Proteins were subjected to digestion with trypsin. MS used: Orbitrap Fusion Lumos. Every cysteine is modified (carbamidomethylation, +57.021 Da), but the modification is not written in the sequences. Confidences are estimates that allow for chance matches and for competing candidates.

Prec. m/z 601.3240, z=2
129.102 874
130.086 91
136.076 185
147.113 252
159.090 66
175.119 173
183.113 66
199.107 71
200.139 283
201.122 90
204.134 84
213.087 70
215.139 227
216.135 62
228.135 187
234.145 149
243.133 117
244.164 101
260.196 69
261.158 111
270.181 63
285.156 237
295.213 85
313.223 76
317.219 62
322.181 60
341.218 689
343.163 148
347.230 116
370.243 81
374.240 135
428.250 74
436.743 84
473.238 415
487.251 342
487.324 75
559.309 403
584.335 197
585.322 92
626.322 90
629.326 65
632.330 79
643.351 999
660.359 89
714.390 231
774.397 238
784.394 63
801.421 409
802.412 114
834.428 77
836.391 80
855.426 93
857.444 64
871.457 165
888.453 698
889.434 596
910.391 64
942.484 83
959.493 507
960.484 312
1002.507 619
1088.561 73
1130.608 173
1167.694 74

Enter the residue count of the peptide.
Peptide length = 11 residues.

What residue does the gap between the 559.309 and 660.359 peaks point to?
Observed difference: 101.050. Matching residue: threonine (T). Residue mass: 101.048.

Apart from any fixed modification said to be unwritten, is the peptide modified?
Modifications to report: none.

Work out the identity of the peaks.
y1-H2O = 129.10, y1-NH3 = 130.09, y1 = 147.11, b2-NH3 = 183.11, b2 = 200.14, y2-H2O = 216.14, y2 = 234.15, b3-H2O = 295.21, b3 = 313.22, internal LDN = 343.16, y3 = 347.23, b4 = 428.25, y5 = 559.31, b6-NH3 = 626.32, b6 = 643.35, y6 = 660.36, y7 = 774.40, b8 = 855.43, y8 = 889.43, y9 = 1002.51, y10 = 1130.61

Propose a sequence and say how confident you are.
AKLDNTPDLSK
Probability correct: 99%

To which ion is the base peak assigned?
m/z 643.351 is assigned as b6, that is, the first 6 residues (AKLDNT), charge 1+.

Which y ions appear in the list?
y1, y2, y3, y5, y6, y7, y8, y9 and y10.

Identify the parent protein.
Isopropylmalate dehydrogenase-like domain-containing protein (g.42095, A0A1B6FDF4, Cuerna arida), residues 63 to 73.

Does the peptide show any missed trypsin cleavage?
The chain stayed uncut after K2, which makes 1.